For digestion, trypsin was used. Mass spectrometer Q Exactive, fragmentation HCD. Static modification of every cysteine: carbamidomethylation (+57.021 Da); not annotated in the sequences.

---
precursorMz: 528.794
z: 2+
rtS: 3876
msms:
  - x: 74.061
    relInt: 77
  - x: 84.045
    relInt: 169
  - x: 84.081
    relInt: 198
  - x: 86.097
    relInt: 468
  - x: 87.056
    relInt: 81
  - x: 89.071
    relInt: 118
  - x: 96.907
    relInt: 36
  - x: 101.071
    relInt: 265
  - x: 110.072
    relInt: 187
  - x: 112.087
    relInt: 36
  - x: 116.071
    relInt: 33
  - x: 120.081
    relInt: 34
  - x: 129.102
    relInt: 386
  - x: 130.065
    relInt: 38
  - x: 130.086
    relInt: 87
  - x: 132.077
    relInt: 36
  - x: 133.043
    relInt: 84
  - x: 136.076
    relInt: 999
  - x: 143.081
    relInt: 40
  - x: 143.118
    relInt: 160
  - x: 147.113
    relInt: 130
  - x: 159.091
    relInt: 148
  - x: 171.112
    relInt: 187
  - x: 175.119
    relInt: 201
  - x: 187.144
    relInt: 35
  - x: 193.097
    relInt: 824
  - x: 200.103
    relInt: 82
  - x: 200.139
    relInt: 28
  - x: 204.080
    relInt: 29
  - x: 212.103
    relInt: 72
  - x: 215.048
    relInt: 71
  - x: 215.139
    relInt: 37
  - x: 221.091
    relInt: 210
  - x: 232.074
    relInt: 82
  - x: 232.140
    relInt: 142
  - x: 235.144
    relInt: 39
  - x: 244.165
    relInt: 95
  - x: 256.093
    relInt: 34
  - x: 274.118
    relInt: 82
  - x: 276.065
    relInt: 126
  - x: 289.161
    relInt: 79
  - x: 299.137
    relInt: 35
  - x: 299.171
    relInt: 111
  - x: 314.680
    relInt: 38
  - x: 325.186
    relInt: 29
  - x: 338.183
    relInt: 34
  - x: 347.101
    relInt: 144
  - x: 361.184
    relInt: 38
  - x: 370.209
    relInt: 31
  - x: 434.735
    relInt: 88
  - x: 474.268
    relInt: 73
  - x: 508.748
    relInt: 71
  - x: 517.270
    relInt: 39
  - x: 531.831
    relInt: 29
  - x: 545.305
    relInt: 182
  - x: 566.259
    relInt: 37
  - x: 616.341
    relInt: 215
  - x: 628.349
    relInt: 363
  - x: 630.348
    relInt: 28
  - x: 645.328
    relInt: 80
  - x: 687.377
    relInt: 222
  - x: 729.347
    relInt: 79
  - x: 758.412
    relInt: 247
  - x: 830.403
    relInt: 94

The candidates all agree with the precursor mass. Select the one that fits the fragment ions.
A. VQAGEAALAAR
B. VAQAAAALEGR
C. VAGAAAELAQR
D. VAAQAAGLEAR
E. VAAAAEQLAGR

Answer: B (VAQAAAALEGR). Ion matches (b and y): 3 for A, 11 for B, 7 for C, 6 for D and 3 for E.

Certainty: 0.99
Explained peaks: [(84.045, "immonium E-H2O"), (86.097, "immonium L/I"), (101.071, "immonium Q"), (112.087, "immonium R-NH3"), (143.118, "a2"), (171.112, "b2"), (175.119, "y1"), (232.140, "y2"), (299.171, "b3"), (361.184, "y3"), (370.209, "b4"), (434.735, "y9-H2O++"), (474.268, "y4"), (545.305, "y5"), (616.341, "y6"), (687.377, "y7"), (758.412, "y8")]